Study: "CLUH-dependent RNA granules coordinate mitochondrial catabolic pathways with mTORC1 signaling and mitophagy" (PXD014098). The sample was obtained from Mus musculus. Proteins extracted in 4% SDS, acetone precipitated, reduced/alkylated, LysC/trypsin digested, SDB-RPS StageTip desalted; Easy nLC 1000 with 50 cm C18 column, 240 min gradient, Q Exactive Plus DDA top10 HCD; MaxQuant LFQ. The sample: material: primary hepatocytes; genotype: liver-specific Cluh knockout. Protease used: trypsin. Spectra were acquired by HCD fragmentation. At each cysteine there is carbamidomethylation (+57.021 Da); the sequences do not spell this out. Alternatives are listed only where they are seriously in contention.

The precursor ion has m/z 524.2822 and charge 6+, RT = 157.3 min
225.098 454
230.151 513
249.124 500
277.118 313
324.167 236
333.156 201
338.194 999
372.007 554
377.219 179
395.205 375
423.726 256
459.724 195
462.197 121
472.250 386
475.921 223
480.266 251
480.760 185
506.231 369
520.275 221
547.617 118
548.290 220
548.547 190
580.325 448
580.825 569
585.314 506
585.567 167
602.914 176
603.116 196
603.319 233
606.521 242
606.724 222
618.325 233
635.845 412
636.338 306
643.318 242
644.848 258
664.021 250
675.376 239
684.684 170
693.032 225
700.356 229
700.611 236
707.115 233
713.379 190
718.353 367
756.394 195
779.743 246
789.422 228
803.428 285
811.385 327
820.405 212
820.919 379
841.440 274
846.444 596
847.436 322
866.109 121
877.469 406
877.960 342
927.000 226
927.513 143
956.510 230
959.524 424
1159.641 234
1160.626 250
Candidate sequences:
1) ITKFENAFLSHVISQHQ[Deamidated]SLLGNIRSDGK	90%
2) ITKFENAFLSHVISQ[Deamidated]HQSLLGNIRSDGK	5%
Too few site-determining ions to place the modification firmly.
Modified residues: deamidation on Q17
Molecular formula: C139H222N40O43
Explained intensity: 63%
Cleavages seen: 15 of 27
Stretches of unproven order: I1-E5, F8-L9, S14-Q15, S18-L19, I23-K28
Peak labels (best match): 675.376 -> y6+, 338.194 -> y6++, 789.422 -> y7+, 846.444 -> y8+, 423.726 -> y8++, 959.524 -> y9+, 480.266 -> y9++, 1159.641 -> y11+, 580.325 -> y11++, 713.379 -> y13++, 475.921 -> y13+++, 820.919 -> y15++, 547.617 -> y15+++, 877.469 -> y16++, 585.314 -> y16+++, 664.021 -> y18+++, 693.032 -> y19+++, 779.743 -> y21+++, 803.428 -> y22+++, 841.440 -> y23+++, 644.848 -> b11++, 927.000 -> b16++, 618.325 -> b16+++, 636.338 -> y12-NH3++, 1160.626 -> y21-NH3++, 635.845 -> b11-H2O++, 225.098 -> int SH, 230.151 -> int TK, 249.124 -> int FE-CO, 277.118 -> int FE, 324.167 -> int SHV, 333.156 -> int NAF, 377.219 -> int TKF, 462.197 -> int FENA, 472.250 -> int IRSD, 580.825 -> y11++ isotope